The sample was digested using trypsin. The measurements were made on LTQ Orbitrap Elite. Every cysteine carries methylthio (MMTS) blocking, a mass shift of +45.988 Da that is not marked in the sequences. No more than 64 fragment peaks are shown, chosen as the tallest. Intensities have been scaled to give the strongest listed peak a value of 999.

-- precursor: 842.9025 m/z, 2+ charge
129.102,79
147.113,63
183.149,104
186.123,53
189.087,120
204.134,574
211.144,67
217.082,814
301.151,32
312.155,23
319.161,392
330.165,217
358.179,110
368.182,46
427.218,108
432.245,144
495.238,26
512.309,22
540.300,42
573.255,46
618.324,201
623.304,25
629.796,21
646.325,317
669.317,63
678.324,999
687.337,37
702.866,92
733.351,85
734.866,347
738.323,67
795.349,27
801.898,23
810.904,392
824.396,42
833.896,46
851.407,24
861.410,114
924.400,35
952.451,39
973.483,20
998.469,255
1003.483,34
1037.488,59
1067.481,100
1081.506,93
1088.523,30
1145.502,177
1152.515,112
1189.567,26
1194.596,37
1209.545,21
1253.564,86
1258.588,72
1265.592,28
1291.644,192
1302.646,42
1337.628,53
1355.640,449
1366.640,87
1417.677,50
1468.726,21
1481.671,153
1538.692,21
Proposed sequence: none found
Neutral mass: 1683.790 Da